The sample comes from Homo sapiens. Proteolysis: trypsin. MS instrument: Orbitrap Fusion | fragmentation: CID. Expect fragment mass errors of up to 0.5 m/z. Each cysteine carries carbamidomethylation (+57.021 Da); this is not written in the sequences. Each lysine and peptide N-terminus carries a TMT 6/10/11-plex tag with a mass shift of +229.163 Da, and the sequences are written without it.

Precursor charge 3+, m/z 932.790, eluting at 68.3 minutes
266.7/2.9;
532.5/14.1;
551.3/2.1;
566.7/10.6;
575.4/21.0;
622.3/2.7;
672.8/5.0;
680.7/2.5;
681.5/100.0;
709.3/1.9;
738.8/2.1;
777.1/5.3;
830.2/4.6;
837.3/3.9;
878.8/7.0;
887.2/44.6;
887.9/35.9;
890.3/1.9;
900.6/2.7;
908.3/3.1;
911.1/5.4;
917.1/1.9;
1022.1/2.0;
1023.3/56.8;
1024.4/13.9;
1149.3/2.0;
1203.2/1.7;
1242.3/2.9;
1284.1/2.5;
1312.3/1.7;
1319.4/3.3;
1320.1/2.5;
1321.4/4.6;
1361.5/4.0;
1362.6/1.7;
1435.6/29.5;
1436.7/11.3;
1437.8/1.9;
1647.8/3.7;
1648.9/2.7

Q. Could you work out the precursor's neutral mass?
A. 2795.348 Da = 3 × (m/z − 1.00728).

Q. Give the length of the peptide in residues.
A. Residue count: 21.

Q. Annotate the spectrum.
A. {"y9²⁺": 681.5, "b8": 1023.3, "y13²⁺": 887.2, "b12": 1435.6, "y7²⁺": 575.4, "y2": 532.5, "b8 13C": 1024.4, "b12 13C": 1436.7, "y9": 1361.5, "b6": 837.3, "b14": 1647.8, "b7": 908.3, "y2²⁺": 266.7, "b14 13C": 1648.9, "b4": 622.3, "b3": 551.3, "y10²⁺": 738.8, "b5": 709.3, "y9 13C": 1362.6}

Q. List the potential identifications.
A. SFSASQADPLSDPDQMNEDKR (very strong)

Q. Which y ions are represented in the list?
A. y2, y7, y9, y10 and y13.

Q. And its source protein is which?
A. Pro-glucagon (GCG, P01275), residues 32 to 52.

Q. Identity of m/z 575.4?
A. The peak at m/z 575.4 is y7²⁺: the last 7 residues (QMNEDKR), charge 2+.

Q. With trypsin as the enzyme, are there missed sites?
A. 1 left uncut: after K20.